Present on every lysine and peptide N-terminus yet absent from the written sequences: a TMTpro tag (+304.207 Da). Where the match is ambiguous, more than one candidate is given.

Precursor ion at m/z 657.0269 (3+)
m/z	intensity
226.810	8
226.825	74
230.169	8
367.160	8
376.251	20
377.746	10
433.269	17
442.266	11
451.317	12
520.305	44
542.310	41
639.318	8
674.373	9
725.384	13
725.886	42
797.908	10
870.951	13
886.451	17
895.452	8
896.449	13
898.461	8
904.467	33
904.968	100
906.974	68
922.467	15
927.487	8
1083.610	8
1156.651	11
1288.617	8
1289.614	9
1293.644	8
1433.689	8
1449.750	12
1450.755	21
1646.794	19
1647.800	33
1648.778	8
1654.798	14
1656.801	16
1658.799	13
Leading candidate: AGSPGPDAEEFKR
Certainty: high, 99%
Close rivals: none found
PTMs: only the fixed ones; Molecular formula: C74[13C]14H139N19[15N]4O27; Precursor mass error: +1.4 ppm; Intensity explained: 29%; Backbone bonds with an ion: 7 of 12; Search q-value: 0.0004; Protein match: Cis/trans isomerase (cti, Q6MMH8); Taxon: Bdellovibrio bacteriovorus; Measured neutral mass: 1968.059 Da
Labelled peaks:
367.160 internal PGPD
376.251 b1
377.746 y3 2+
433.269 b2
442.266 y4 2+
520.305 b3
542.310 y6 2+
674.373 b5
725.384 y10 2+
886.451 b7
1083.610 y6
1449.750 y10
1450.755 y10 iso1

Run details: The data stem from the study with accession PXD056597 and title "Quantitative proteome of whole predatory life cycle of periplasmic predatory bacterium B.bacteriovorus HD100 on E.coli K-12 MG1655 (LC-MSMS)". Sample: Bdellovibrio bacteriovorus HD100. Conditions of this sample: strain: HD100 and K-12 MG1655; material: cell pellet; genotype: wild type; medium: Ca/HEPES buffer. The enzyme used for digestion was trypsin. Instrument for these spectra: Orbitrap Fusion Lumos.